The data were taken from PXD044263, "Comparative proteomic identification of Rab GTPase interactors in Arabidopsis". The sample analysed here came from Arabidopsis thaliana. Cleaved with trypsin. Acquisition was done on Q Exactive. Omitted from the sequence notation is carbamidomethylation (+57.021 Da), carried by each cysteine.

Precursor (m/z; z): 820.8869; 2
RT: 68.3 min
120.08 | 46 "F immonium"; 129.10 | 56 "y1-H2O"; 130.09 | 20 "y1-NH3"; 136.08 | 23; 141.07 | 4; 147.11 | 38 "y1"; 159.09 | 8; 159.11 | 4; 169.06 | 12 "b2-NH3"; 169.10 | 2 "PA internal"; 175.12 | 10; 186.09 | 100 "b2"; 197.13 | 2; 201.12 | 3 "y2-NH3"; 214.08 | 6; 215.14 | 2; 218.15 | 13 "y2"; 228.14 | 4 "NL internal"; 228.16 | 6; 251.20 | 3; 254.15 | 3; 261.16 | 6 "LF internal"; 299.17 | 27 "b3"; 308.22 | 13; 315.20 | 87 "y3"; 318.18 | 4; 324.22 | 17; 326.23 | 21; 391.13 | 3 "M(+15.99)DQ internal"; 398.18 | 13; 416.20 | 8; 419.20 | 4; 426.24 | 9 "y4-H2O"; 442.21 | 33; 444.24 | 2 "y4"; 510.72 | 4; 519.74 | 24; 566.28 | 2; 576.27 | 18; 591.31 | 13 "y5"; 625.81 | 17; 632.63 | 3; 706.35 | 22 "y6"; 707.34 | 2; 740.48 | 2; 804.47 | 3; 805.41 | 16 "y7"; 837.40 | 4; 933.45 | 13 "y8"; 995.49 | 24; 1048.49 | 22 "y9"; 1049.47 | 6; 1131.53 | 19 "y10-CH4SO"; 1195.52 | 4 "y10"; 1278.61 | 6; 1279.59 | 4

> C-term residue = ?
K, that is, lysine.

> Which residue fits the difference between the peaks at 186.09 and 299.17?
The peaks are 113.08 apart, matching leucine or isoleucine (L/I) with residue mass 113.08.

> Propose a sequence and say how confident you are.
ANLFM(+15.99)DQVDFEPAK
Conf.: 99%
Competing matches: nothing close

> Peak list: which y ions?
y1, y2, y3, y4, y5, y6, y7, y8, y9 and y10.

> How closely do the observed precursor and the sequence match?
Calculated m/z: 820.8849; error: +2.5 ppm.

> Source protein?
Trafficking protein particle complex subunit 13 (AN1_LOCUS11328, A0A654F2Y3), residues 249 to 262; it is shared, with other genes numbering 3.

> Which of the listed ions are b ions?
b2 and b3.